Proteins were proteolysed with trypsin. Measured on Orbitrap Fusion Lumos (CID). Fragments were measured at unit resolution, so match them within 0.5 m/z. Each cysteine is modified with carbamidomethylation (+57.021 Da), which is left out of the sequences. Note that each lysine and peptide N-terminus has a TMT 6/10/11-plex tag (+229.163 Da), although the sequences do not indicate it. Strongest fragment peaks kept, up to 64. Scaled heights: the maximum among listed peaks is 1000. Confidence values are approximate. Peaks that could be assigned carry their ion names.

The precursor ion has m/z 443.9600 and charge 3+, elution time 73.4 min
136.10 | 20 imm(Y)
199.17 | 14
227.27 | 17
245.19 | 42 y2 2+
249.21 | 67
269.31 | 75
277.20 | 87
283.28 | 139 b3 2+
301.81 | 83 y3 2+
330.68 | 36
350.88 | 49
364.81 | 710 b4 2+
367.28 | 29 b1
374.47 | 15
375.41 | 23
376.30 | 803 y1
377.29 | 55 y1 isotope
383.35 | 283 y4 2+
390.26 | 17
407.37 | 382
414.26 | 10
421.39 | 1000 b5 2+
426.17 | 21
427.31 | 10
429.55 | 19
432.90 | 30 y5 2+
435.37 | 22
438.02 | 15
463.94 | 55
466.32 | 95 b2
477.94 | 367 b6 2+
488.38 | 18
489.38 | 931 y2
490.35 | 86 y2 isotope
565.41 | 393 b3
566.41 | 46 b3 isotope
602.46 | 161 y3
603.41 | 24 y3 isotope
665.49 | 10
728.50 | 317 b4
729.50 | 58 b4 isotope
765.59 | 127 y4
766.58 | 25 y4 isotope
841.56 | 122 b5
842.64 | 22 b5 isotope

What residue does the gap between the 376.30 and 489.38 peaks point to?
Observed 113.08, residue mass 113.08, matched to leucine or isoleucine (L/I).

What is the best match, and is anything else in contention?
HVVYILK (confidence 85%) or HVVYLLK (confidence 15%)
Leucine and isoleucine cannot be told apart here.